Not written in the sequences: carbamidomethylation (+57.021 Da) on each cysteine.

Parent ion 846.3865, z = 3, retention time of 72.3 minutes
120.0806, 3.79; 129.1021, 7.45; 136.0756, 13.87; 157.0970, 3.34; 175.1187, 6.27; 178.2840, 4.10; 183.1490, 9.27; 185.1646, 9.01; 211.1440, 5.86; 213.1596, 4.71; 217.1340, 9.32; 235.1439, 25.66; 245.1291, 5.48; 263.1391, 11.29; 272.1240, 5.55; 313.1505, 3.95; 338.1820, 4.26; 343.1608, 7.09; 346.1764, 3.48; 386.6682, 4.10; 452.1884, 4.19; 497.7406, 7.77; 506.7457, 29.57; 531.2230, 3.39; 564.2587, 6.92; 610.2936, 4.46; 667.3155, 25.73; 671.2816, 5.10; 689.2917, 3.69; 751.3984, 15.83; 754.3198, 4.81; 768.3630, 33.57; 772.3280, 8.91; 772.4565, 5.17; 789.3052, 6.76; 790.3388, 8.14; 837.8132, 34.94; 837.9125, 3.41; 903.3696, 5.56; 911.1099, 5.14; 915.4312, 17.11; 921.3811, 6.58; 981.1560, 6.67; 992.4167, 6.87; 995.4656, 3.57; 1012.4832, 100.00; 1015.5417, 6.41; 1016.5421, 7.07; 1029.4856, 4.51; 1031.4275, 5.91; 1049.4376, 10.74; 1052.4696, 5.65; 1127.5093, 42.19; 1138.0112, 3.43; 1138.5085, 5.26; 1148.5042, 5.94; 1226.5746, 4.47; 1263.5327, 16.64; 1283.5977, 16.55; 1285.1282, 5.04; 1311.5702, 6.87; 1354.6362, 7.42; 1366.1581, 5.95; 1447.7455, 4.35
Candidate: YVPGSASMGTTMAGVDPFTGNSAYR
Conf.: 99%
Next best: nothing close
Matched intensity: 63%; Cleavages seen: 13 of 24; Protein's organism: Homo sapiens; Precursor neutral mass: 2536.138 Da
Ions assigned: 175.12 [y1], 338.18 [y2], 610.29 [y5], 667.32 [y6], 768.36 [y7], 915.43 [y8], 1012.48 [y9], 506.75 [y9 2+], 1127.51 [y10], 564.26 [y10 2+], 1226.57 [y11], 1283.60 [y12], 1354.64 [y13], 1138.01 [y23 2+], 263.14 [b2], 1052.47 [b11], 1311.57 [b14], 995.47 [y9-NH3], 497.74 [y9-H2O 2+], 245.13 [b2-H2O], 235.14 [a2], 129.10 [internal GV-CO], 157.10 [internal GV], 272.12 [internal GVD], 313.15 [internal PGSA], 343.16 [internal AGVD], 346.18 [internal PFT], 531.22 [internal PGSASM], 120.08 [imm. F], 136.08 [imm. Y], 1138.51 [y23 2+ M+1]

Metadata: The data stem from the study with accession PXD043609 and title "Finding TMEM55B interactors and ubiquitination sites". The sample comes from Homo sapiens. The study asks how the lysosomal protein TMEM55B coordinates cellular responses to oxidative stress. GFP-tagged TMEM55B (wild type or the PPXY-motif mutant P66A) was immunoprecipitated from U2OS cells treated with or without sodium arsenite, and the interactors and ubiquitination sites of TMEM55B were identified by mass spectrometry. The sample: strain: U2OS; material: cells; genotype: overexpression of TMEM55B-GFP; extract: GFP immunoprecipitation, gel bands. Cleavage enzyme: trypsin. Spectra were acquired by HCD fragmentation; the instrument was Orbitrap Fusion Lumos.